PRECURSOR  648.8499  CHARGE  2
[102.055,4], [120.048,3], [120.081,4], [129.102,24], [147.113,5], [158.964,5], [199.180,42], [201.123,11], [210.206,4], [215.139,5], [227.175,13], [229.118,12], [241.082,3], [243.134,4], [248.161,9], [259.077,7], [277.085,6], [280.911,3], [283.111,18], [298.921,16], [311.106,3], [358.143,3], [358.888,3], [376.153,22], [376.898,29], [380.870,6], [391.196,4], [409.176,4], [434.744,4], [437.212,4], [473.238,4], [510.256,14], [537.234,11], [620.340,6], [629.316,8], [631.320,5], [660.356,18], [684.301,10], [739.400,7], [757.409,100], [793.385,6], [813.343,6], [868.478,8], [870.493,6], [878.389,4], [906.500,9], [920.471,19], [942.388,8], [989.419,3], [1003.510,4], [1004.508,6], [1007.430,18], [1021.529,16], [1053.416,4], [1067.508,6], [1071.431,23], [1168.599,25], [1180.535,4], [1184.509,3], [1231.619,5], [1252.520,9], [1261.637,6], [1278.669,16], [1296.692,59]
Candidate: none found

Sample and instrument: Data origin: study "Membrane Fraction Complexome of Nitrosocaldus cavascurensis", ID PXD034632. The biological source of the sample is Candidatus Nitrosocaldus cavascurensis. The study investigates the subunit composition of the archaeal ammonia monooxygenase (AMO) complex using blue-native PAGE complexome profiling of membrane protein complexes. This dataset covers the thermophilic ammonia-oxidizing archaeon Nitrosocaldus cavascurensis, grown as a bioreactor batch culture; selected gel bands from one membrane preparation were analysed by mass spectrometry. Recorded for this sample: material: cell membrane fraction; medium: freshwater medium with 1 mM ammonium chloride and 1 mM pyruvate; setting: bioreactor batch culture at 68 °C, pH 7.0; extract: n-dodecyl-beta-D-maltoside solubilized membrane proteins, blue-native PAGE gel bands. Protein digestion was performed with trypsin. Instrument used: Q Exactive HF. The peak lists were processed by MaxQuant, which moves fragments of known charge to their 1+ m/z.